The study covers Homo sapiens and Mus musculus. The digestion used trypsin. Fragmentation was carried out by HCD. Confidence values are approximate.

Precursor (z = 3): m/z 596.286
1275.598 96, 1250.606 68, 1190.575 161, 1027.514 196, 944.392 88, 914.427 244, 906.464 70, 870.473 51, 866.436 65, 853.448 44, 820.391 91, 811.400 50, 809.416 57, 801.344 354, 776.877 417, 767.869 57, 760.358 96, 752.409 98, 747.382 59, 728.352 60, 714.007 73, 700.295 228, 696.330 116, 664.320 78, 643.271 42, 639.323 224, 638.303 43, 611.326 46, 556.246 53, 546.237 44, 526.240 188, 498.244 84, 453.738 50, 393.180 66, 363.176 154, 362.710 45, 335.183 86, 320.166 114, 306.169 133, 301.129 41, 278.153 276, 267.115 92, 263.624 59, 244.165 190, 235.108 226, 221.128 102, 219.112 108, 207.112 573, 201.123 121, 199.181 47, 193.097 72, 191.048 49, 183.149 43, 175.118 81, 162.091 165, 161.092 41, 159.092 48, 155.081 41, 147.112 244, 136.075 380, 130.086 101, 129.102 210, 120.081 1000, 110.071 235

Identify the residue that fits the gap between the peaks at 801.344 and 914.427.
Gap 113.083: leucine or isoleucine (L/I), residue mass 113.084.

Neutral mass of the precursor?
(m/z − 1.00728) × 3 = 1785.836 Da.

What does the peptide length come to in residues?
16 residues.

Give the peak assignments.
147.112 is y(1) +K | 278.153 is y(2) +M | 393.180 is y(3) +D | 556.246 is y(4) +Y | 643.271 is y(5) +S | 700.295 is y(6) +G | 801.344 is y(7) +T | 914.427 is y(8) +L | 1027.514 is y(9) +L | 1190.575 is y(10) +Y | 664.320 is y(11)²⁺ +H | 728.352 is y(13)²⁺ +GA | 776.877 is y(14)²⁺ +P | 820.391 is y(15)²⁺ +S | 235.108 is b(2) +FS | 129.102 is y(1)-H2O | 130.086 is y(1)-NH3 | 767.869 is y(14)-H2O²⁺ | 207.112 is a(2) | 155.081 is int. PG | 301.129 is int. HY | 363.176 is int. PGAH | 526.240 is int. PGAHY | 639.323 is int. PGAHYL | 110.071 is H immonium | 120.081 is F immonium | 136.075 is Y immonium

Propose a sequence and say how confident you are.
#1 FSPGAHYLLTGSYDMK (99%)

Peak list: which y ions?
y1, y2, y3, y4, y5, y6, y7, y8, y9, y10, y11, y13, y14 and y15.